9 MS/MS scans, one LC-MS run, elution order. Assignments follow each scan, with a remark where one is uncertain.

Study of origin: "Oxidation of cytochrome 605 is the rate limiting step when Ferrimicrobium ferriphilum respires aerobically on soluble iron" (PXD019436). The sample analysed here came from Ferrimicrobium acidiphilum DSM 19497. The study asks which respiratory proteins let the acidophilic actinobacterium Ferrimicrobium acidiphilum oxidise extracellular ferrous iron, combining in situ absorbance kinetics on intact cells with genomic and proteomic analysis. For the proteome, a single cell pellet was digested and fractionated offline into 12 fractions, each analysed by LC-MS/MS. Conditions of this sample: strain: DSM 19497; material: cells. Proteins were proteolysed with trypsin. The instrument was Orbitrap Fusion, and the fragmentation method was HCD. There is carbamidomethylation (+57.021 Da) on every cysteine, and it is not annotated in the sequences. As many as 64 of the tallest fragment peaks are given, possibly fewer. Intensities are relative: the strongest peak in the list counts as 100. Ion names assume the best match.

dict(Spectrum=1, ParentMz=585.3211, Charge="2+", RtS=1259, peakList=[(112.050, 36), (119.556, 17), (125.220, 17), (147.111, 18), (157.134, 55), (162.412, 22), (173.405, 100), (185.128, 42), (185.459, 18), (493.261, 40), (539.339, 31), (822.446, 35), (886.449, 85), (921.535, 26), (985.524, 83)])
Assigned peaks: y1 147.111; y5 539.339; y8 886.449; y9 985.524; y9^2 493.261; b2 185.128; y8-CH4SO 822.446; a2 157.134
ID: AIVAM[Oxidation]EAHLAK, good, 90%
PTMs: oxidation on M5 | Calculated mass: 1168.6274 Da | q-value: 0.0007 | Organism: Ferrimicrobium acidiphilum | Residues the ladder does not order: A1-I2, A4-E6, A7-A10

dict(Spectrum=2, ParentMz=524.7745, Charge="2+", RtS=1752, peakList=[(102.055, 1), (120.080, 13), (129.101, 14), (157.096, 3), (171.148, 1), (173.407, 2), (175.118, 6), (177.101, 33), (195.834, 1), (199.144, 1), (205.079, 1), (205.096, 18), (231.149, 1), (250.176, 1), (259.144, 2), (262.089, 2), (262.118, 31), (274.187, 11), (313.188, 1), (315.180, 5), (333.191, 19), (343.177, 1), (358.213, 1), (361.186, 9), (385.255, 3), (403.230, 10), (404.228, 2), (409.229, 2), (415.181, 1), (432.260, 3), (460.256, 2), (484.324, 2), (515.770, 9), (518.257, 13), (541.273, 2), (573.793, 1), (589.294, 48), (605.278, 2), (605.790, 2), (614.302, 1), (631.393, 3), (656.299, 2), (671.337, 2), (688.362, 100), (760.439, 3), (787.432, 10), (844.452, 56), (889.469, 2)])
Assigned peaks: y1 175.118; y2 274.187; y3 403.230; y4 518.257; y5 589.294; y6 688.362; y7 787.432; y8 844.452; b2 205.096; b3 262.118; b4 361.186; b5 460.256; y6-NH3 671.337; b4-H2O 343.177; a2 177.101; a4 333.191; a5 432.260; precursor-H2O^2 515.770; internal GV-CO 129.101; internal GV 157.096; internal VV-CO 171.148; internal VV 199.144; internal VADE 415.181; Imm-E 102.055; Imm-F 120.080
ID: GFGVVADEVR, firm, 99%
PTMs: none | Calculated mass: 1047.5349 Da | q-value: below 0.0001 | Organism: Ferrimicrobium acidiphilum | Residues the ladder does not order: G1-F2
Probably co-isolated: ASEEFVPIR (2+), giving y3 385.255; y4 484.324; y5 631.393; y6 760.439

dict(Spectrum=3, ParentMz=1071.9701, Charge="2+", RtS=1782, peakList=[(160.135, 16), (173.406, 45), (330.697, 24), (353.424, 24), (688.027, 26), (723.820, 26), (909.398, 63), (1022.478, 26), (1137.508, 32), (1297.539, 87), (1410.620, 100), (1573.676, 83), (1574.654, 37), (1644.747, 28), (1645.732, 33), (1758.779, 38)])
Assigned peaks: y8 909.398; y9 1022.478; y10 1137.508; y11 1297.539; y12 1410.620; y13 1573.676; y14 1644.747; y15 1758.779
ID: GQQANAYLCDISNSEETSR, good, 90%
PTMs: only the fixed ones | Calculated mass: 2141.9284 Da | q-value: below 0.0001 | Organism: Ferrimicrobium acidiphilum | Residues the ladder does not order: G1-A4, S12-R19

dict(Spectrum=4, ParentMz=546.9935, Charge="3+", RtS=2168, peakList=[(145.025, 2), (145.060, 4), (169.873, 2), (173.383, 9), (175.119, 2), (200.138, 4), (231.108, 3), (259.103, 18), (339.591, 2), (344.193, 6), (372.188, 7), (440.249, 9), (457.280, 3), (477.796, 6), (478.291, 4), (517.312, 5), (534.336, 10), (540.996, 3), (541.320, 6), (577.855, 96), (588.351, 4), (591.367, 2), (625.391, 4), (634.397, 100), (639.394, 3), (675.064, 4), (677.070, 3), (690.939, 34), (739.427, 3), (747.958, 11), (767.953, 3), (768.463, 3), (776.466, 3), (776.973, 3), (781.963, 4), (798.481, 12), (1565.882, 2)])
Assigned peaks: y1 175.119; y5 517.312; y6 588.351; y8 798.481; y9^2 477.796; y10^2 534.336; y11^2 577.855; y12^2 634.397; y13^2 690.939; y14^2 747.958; y15^2 776.466; b2 145.060; b3 259.103; b4 372.188; y12-H2O^2 625.391; y15-NH3^2 767.953; a3 231.108; a4 344.193; precursor-H2O^3 540.996; precursor-NH3^3 541.320; internal PLAGT 440.249; y15^2 isotope 776.973
ID: SGNLLSLRPLAGTALR, firm, 99%
PTMs: none | Calculated mass: 1637.9577 Da | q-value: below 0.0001 | Organism: Ferrimicrobium acidiphilum | Residues the ladder does not order: P9-L10, G12-L15

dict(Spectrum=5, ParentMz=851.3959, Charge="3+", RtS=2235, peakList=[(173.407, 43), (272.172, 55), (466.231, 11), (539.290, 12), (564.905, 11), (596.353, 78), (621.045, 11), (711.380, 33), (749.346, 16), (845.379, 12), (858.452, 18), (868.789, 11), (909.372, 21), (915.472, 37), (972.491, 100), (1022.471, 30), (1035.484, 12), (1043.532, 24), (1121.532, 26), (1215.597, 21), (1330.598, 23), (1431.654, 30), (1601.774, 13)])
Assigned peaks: y2 272.172; y5 596.353; y6 711.380; y7 858.452; y8 915.472; y9 972.491; y10 1043.532; y13 1330.598; y14 1431.654; b7 749.346; b8 909.372; b9 1022.471; b10 1121.532
ID: QGTEVAYCIVTDGDAGGFDPNIPR, firm, 99%
PTMs: only the fixed ones | Calculated mass: 2551.1649 Da | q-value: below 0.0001 | Organism: Ferrimicrobium acidiphilum | Residues the ladder does not order: Q1-Y7, D12-D14, P20-I22, P23-R24

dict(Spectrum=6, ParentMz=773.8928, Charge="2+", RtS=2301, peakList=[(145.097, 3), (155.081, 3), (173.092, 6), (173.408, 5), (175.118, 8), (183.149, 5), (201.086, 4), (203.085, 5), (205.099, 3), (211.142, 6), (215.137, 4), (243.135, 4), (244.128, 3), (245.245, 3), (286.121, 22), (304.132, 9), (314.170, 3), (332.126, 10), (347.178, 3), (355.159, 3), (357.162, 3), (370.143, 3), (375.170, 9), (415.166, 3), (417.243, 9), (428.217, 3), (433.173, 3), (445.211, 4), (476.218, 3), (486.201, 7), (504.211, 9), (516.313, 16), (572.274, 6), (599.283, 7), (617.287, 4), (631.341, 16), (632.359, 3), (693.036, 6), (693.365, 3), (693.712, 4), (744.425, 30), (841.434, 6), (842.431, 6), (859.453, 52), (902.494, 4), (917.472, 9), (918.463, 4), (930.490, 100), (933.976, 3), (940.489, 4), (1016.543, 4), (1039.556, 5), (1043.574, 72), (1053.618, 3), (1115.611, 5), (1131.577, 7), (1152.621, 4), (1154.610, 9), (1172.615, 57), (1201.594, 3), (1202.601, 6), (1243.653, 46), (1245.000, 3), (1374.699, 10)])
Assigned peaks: y1 175.118; y3 417.243; y4 516.313; y5 631.341; y6 744.425; y7 859.453; y8 930.490; y9 1043.574; y10 1172.615; y11 1243.653; y12 1374.699; b2 173.092; b3 304.132; b4 375.170; b5 504.211; y7-H2O 841.434; y7-NH3 842.431; y10-H2O 1154.610; b2-H2O 155.081; b3-H2O 286.121; b4-H2O 357.162; b5-H2O 486.201; b6-H2O 599.283; a2 145.097; a4 347.178; a5 476.218; internal AE 201.086; internal MA 203.085; internal EL-CO 215.137; internal EL 243.135; internal AEL 314.170; internal MAE 332.126; internal TMAE 433.173; internal MAEL 445.211
ID: ATMAELADLDVIER, firm, 99%
PTMs: none | Calculated mass: 1545.7709 Da | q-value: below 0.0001 | Organism: Ferrimicrobium acidiphilum | Residues the ladder does not order: A1-T2, I12-E13

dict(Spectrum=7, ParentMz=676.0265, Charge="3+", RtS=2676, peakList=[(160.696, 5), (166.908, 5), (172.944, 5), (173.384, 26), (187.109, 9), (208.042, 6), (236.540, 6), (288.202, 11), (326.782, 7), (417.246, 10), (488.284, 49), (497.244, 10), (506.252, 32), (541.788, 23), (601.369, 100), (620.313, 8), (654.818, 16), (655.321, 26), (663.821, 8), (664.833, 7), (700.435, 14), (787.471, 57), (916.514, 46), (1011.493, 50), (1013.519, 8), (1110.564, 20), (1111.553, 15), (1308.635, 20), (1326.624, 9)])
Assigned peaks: y2 288.202; y3 417.246; y4 488.284; y5 601.369; y6 700.435; y7 787.471; y8 916.514; b10 1011.493; b10^2 506.252; b11 1110.564; b12^2 620.313; b13 1326.624; b13^2 663.821; b10-H2O^2 497.244; b13-H2O 1308.635; b13-H2O^2 654.818; internal SV 187.109
ID: VGLVHAM[Oxidation]ATDVESVLAELR, good, 90%
PTMs: oxidation on M7 | Calculated mass: 2025.0565 Da | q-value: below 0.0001 | Organism: Ferrimicrobium acidiphilum | Residues the ladder does not order: V1-D10, L18-R19

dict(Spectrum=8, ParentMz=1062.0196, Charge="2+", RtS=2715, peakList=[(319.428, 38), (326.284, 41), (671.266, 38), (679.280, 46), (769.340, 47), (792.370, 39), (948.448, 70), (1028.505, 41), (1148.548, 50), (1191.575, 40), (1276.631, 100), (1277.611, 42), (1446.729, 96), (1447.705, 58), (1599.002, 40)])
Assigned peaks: y5 679.280; y6 792.370; y8 948.448; y10 1148.548; y11 1276.631; y13 1446.729
ID: GYVDLEGLQSLGVLEEDMR, good, 90%
PTMs: none | Calculated mass: 2122.0252 Da | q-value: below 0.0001 | Organism: Ferrimicrobium acidiphilum | Residues the ladder does not order: G1-E6, G7-L8, S10-L11, G12-V13, E15-R19

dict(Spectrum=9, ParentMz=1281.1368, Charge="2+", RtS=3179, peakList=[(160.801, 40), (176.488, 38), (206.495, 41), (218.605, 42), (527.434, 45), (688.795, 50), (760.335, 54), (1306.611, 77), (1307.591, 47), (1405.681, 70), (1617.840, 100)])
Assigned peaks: y12 1306.611; y13 1405.681; y15 1617.840; b7 760.335
ID: AIDSCNVAILVVDATTGVTGWDQR, tentative, 60%